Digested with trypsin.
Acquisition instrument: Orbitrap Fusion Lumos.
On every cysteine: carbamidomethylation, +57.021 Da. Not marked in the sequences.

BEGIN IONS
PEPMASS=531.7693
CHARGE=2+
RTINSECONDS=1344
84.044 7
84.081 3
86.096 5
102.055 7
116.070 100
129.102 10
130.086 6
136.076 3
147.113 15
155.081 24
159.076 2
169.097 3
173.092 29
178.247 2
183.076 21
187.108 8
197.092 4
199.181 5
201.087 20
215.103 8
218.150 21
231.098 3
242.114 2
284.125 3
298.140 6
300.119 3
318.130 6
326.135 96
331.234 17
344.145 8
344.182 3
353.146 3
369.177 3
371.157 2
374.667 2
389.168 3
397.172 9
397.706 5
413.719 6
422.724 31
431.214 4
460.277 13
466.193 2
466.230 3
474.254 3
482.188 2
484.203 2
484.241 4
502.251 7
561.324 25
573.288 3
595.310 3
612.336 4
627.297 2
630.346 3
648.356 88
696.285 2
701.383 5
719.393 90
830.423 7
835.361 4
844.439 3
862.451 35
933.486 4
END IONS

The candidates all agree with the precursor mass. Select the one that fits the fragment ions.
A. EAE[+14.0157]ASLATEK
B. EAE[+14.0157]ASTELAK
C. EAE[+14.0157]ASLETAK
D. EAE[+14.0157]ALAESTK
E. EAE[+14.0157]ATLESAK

Result: B, EAE[+14.0157]ASTELAK. Matched b and y ions stand at 8 for A, 11 for B, 9 for C, 7 for D and 8 for E.

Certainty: very likely, 90%
Identified fragments: 84.044 imm. E-H2O | 84.081 imm. K-NH3 | 86.096 imm. L/I | 102.055 a1 | 129.102 y1-H2O | 130.086 y1-NH3 | 147.113 y1 | 159.076 internal AS | 173.092 a2 | 183.076 b2-H2O | 187.108 internal AE[+14.0157]-CO | 197.092 internal AE[+14.0157]-H2O | 201.087 b2 | 215.103 internal AE[+14.0157] | 218.150 y2 | 231.098 internal TE | 300.119 internal STE-H2O | 318.130 internal STE | 326.135 b3-H2O | 331.234 y3 | 344.145 b3 | 344.182 internal TEL | 389.168 internal ASTE | 397.172 b4-H2O | 422.724 y8-H2O++ | 431.214 internal STEL | 460.277 y4 | 484.203 b5-H2O | 561.324 y5 | 630.346 y6-H2O | 648.356 y6 | 701.383 y7-H2O | 719.393 y7 | 844.439 y8-H2O | 862.451 y8 | 933.486 y9